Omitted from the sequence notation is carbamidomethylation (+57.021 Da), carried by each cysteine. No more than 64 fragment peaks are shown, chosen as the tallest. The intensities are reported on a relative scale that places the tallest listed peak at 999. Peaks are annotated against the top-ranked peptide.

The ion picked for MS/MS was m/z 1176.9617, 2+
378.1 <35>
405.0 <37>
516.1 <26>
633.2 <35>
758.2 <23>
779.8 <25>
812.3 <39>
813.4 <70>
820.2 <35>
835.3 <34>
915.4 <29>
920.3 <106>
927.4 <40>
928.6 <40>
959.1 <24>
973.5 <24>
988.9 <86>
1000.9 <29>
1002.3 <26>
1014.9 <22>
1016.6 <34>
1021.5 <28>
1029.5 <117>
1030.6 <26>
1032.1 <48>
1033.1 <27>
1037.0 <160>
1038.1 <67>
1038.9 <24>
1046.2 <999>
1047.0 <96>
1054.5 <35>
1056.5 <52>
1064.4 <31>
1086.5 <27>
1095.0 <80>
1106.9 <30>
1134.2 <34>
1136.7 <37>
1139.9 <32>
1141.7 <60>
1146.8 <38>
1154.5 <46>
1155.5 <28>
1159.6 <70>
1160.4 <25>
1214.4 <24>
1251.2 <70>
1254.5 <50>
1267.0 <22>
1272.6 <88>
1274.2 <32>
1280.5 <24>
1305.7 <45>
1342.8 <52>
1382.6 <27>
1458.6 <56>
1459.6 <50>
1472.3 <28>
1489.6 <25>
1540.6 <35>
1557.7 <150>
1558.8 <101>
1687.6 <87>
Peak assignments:
y3: 378.1
b7: 812.3
b8: 927.4
b9: 1056.5
b11: 1272.6
b12: 1458.6
b13: 1557.7
b17^2+: 1046.2
y8-17: 1064.4
b10-17: 1154.5
b11-18: 1254.5
b13-17: 1540.6
b17-18^2+: 1037.0
b10-17 M+1: 1155.5
b12 M+1: 1459.6
b13 M+1: 1558.8
Putative peptide: GKNTCNHDEDTWVECEDPF
How sure: strong
Modifications: only the fixed ones
Molecular formula: C97H137N27O38S2
Monoisotopic mass: 2351.9059 Da
Precursor error: +1.2 ppm
Matched intensity: 49%
Bond coverage: 8 of 18
Organism: Homo sapiens
Order taken from the database: G1-H7, D10-T11, E14-E16, P18-F19

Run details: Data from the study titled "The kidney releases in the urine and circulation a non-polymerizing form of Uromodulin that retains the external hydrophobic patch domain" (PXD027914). Species: Homo sapiens. Experimental condition: method: Orbitrap Fusion Lumos, chymotrypsin digest, CID. Digestion was done with chymotrypsin. The spectra were recorded with CID fragmentation. Fragment m/z values are accurate only to about 0.5.